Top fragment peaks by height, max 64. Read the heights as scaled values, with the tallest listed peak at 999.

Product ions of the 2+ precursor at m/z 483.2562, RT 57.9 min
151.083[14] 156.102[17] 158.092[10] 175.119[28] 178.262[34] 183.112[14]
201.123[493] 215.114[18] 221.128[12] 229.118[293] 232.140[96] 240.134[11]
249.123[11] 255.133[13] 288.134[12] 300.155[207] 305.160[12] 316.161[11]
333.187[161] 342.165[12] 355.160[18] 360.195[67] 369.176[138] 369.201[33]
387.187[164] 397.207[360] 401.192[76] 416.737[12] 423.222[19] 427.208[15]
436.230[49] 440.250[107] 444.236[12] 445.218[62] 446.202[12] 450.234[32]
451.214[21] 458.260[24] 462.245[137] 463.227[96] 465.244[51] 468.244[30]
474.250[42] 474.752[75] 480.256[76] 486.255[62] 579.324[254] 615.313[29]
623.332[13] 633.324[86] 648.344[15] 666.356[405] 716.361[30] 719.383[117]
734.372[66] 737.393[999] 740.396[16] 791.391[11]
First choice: DIASVFTGR - 99%
Modified residues: none
Elemental formula: C42H68N12O14
Calculated mass: 964.4978 Da
Bonds covered: 7 of 8
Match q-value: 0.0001
Observed mass: 964.498 Da
Labelled peaks: 175.119 y(1), 232.140 y(2), 333.187 y(3), 480.256 y(4), 579.324 y(5), 666.356 y(6), 737.393 y(7), 369.201 y(7)++, 229.118 b(2), 300.155 b(3), 387.187 b(4), 486.255 b(5), 633.324 b(6), 734.372 b(7), 791.391 b(8), 158.092 y(1)-NH3, 215.114 y(2)-NH3, 316.161 y(3)-NH3, 462.245 y(4)-H2O, 463.227 y(4)-NH3, 648.344 y(6)-H2O, 719.383 y(7)-H2O, 360.195 y(7)-H2O++, 416.737 y(8)-H2O++, 369.176 b(4)-H2O, 468.244 b(5)-H2O, 615.313 b(6)-H2O, 716.361 b(7)-H2O, 201.123 a(2), 458.260 a(5), 474.250 parent-H2O++, 221.128 internal FT-CO, 249.123 internal FT

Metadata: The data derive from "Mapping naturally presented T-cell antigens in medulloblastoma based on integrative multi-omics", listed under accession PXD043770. Source species: Homo sapiens. Conditions of this sample: material: brain tumor tissue; clinical group: medulloblastoma; extract: HLA class I immunoprecipitation (W6/32). The workflow contained no protease digestion step. Spectra were acquired by CID fragmentation; the instrument was Orbitrap Fusion Lumos.